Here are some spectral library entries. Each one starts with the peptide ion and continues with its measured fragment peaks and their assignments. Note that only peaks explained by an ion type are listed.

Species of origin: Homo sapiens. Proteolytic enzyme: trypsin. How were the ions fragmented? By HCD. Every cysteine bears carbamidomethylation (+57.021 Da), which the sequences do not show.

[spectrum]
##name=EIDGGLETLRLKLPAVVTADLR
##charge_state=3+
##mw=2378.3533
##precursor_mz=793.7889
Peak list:
<p m="141.102" h="48"/> (PA-CO internal)
<p m="169.097" h="143"/> (PA internal)
<p m="175.119" h="159"/> (y1+)
<p m="215.139" h="375"/> (a2+)
<p m="225.122" h="68"/> (b2-H2O+)
<p m="268.164" h="132"/> (PAV internal)
<p m="288.202" h="1000"/> (y2+)
<p m="454.191" h="176"/> (b5-H2O+)
<p m="474.265" h="50"/> (y4+)
<p m="575.314" h="181"/> (y5+)
<p m="674.382" h="301"/> (y6+)
<p m="710.908" h="124"/> (b13-H2O++)
<p m="711.412" h="135"/> (b13-H2O++ isotope)
<p m="719.916" h="196"/> (b13++)
<p m="773.448" h="180"/> (y7+)
<p m="833.519" h="58"/> (y15++)
<p m="844.483" h="67"/> (y8+)
<p m="845.483" h="67"/> (y8+ isotope)
<p m="898.047" h="132"/> (y16++)
<p m="941.541" h="878"/> (y9+)
<p m="1011.605" h="213"/> (y19++)
<p m="1046.580" h="70"/> (b20++)
<p m="1054.622" h="152"/> (y10+)
<p m="1069.113" h="393"/> (y20++)
<p m="1179.634" h="48"/> (b11-H2O+)
<p m="1438.826" h="118"/> (b13+)
Chance of being right: 0.99